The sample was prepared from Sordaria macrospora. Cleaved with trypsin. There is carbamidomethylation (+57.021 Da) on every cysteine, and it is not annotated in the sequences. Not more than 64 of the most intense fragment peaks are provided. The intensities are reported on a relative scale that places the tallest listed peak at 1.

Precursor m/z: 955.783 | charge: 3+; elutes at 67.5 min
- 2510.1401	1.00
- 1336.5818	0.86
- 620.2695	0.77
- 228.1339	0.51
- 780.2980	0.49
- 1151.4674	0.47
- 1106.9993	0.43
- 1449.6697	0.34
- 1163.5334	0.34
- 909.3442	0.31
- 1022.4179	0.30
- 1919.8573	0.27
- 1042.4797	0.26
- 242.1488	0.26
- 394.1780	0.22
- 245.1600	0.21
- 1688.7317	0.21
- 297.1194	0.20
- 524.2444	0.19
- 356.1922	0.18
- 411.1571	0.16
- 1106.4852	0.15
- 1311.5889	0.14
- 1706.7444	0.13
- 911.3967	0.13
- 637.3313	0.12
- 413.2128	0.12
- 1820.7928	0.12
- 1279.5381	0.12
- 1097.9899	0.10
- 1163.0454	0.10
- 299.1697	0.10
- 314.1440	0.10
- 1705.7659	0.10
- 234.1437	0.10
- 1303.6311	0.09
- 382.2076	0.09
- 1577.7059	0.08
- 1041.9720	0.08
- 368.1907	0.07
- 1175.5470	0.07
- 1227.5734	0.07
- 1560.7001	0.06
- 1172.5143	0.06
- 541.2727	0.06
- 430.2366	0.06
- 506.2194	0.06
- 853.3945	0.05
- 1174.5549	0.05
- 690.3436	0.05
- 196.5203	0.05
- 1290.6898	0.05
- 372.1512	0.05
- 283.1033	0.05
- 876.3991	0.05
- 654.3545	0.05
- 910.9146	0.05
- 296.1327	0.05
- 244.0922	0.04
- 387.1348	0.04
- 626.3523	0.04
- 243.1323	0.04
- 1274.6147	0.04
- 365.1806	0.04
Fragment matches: {"234.14": "y2", "394.18": "y3", "620.27": "y5", "780.30": "y6", "909.34": "y7", "1022.42": "y8", "1151.47": "y9", "1336.58": "y11", "1449.67": "y12", "1577.71": "y13", "1705.77": "y14", "853.39": "y14^2", "1820.79": "y15", "910.91": "y15^2", "1919.86": "y16", "1041.97": "y17^2", "1106.49": "y18^2", "1163.05": "y19^2", "2510.14": "y21", "228.13": "b3", "356.19": "b4", "413.21": "b5", "541.27": "b6", "654.35": "b7", "1560.70": "y13-17", "1688.73": "y14-17", "1097.99": "y18-17^2", "524.24": "b6-17", "637.33": "b7-17", "1163.53": "b21-17^2", "1227.57": "b22-18^2", "242.15": "int LQ", "243.13": "int IE", "244.09": "int DQ", "299.17": "int GLQ", "314.14": "int QGQ", "372.15": "int DQQ", "387.13": "int ECP", "506.22": "int YVDQ"}
Rank 1: GGLQGQIEYVDQQIGKEIECPECSK (firm)
Modifications: only the fixed ones
Chemical formula: C120H193N33O44S2
Backbone bonds with an ion: 19 of 24
Stretches of unproven order: G1-L3, G15-K16, P21-E22, S24-K25